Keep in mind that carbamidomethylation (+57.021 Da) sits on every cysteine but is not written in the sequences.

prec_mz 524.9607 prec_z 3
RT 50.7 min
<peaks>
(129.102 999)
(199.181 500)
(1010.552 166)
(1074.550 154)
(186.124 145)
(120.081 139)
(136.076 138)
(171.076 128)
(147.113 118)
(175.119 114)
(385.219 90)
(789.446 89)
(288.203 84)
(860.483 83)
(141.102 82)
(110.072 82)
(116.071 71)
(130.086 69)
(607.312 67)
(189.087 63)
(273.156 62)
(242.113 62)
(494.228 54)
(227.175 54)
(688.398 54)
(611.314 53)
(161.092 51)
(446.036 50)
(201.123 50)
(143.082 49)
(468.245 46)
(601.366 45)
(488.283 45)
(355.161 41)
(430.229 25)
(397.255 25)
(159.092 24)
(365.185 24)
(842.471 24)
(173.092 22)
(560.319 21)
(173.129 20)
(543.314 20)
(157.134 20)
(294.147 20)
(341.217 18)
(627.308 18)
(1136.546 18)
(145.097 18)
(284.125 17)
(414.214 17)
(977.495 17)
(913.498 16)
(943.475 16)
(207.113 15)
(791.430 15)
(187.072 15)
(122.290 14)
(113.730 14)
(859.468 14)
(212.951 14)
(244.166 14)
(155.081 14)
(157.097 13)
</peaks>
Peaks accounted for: 129.102 [y1-H2O] | 130.086 [y1-NH3] | 147.113 [y1] | 199.181 [a2] | 227.175 [b2] | 273.156 [int. SGK] | 284.125 [int. PGE] | 294.147 [y2] | 355.161 [int. PGEA] | 365.185 [y3] | 430.229 [y4-CH4SO] | 468.245 [int. PGEAI] | 494.228 [y4] | 543.314 [y5-CH4SO] | 607.312 [y5] | 791.430 [y7] | 913.498 [y9-CH4SO] | 977.495 [y9] | 1010.552 [y10-CH4SO] | 1074.550 [y10]
Best hit: LISGKPGEAIIEAM(+15.99)K [0.99]
Elemental formula: C69H121N17O22S | Theoretical neutral mass: 1571.8593 Da | Error: +0.6 ppm | Explained intensity: 54% | Measured neutral mass: 1571.860 Da | Stretches of unproven order: S3-K5, G7-E8, A9-I10
Looks chimeric with: STATSLAELR, charge 2, m/z 524.78; its peaks: 175.119 [y1] | 189.087 [b2] | 288.203 [y2] | 488.283 [y4] | 601.366 [y5] | 688.398 [y6] | 789.446 [y7] | 860.483 [y8]

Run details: Peptides were produced with trypsin as the protease. MS/MS acquired on Q Exactive.